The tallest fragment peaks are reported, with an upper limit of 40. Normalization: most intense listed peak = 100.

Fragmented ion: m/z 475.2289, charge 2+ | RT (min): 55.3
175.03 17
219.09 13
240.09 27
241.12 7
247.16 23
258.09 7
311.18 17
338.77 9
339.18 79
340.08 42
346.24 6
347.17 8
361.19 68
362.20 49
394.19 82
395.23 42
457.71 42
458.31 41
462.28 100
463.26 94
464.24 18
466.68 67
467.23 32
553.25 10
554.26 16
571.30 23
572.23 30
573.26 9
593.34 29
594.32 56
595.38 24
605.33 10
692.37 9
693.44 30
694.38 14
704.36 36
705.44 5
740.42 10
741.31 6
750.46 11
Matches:
  EQVMTWR | 0.98
Mods: none
Formula: C41H64N12O12S
Explained intensity: 33%
Bonds covered: 5 of 6
Observed mass: 948.443 Da
Interpreted peaks:
y1 175.03
b2-H2O 240.09
b2 258.09
b3-H2O 339.18
y2 361.19
y3 462.28
b5-H2O 571.30
b5-NH3 572.23
b5-NH3 isotope 573.26
y4 593.34
y5 692.37

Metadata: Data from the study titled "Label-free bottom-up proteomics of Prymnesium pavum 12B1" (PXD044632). Sample source (organism): Prymnesium parvum. Recorded for this sample: strain: 12B1; material: lyophilized cell pellet; extract: tryptic peptides (urea/SDS lysate). Protein digestion was performed with trypsin. Mass spectrometer: Orbitrap Fusion. Fragmentation method: CID. Fragment tolerance: 0.5 m/z.